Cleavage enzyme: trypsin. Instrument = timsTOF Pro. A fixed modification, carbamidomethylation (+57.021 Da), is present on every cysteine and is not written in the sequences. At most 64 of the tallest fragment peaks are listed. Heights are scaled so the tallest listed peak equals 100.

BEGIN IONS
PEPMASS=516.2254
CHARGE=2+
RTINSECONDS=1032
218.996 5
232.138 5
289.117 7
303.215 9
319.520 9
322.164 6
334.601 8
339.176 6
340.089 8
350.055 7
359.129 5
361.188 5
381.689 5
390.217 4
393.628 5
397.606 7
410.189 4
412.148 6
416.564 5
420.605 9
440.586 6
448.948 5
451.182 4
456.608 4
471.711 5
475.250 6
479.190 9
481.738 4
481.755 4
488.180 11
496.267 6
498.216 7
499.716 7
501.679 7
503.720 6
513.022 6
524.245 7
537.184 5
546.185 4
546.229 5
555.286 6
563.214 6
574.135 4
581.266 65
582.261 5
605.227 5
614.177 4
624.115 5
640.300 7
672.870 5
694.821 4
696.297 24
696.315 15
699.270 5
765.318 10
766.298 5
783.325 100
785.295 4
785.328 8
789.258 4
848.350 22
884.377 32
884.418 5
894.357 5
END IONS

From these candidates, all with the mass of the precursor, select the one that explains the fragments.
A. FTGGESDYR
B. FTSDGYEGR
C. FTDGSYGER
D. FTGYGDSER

Answer: B, FTSDGYEGR. Matches (b and y ions) = 2 for A, 8 for B, 4 for C and 2 for D.

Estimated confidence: very strong
Peak labels: 232.14 = y2; 361.19 = y3; 524.25 = y4; 581.27 = y5; 696.30 = y6; 783.33 = y7; 884.38 = y8; 451.18 = b4; 765.32 = y7-H2O; 766.30 = y7-NH3